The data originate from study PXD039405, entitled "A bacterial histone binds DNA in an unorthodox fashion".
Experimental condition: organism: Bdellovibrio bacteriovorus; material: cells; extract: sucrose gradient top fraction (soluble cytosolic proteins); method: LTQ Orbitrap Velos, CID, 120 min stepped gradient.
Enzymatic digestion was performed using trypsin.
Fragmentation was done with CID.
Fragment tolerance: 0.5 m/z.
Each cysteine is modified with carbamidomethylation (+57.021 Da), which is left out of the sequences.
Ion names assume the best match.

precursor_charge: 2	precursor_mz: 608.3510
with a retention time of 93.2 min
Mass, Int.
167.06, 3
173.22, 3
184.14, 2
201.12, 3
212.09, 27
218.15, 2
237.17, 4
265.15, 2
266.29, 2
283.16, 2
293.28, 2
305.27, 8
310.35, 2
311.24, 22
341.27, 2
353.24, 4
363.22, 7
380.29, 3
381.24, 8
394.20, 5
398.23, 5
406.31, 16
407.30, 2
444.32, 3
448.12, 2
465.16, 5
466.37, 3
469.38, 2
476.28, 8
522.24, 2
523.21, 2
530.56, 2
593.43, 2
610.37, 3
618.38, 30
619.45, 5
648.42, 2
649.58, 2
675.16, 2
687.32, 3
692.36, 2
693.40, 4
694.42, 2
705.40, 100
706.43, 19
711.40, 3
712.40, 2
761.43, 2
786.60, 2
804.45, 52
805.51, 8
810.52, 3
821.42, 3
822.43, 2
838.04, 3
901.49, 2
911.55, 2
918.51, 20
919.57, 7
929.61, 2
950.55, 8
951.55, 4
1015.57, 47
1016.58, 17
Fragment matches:
218.15	y2
305.27	y3
406.31	y4
618.38	y6
705.40	y7
353.24	y7^2+
804.45	y8
918.51	y9
1015.57	y10
711.40	b7
810.52	b8
911.55	b9
687.32	y7-H2O
394.20	b4-H2O
693.40	b7-H2O
173.22	a2
407.30	y4 M+1
619.45	y6 M+1
706.43	y7 M+1
712.40	b7 M+1
805.51	y8 M+1
919.57	y9 M+1
1016.58	y10 M+1
Sequence: SLPNVSIVTSAK (near certain, 99%)
Calculated mass: 1214.6871 Da | Mass error: +0.3 ppm | Intensity explained: 69% | Cleavages seen: 9 of 11 | Protein match: Alkyl hydroperoxide reductase subunit F (B9G79_06680, A0A1Z3N739) | Position in protein: 404-415 | Measured neutral mass: 1214.687 Da | Residues whose order the peaks leave open: S1-L2, A11-K12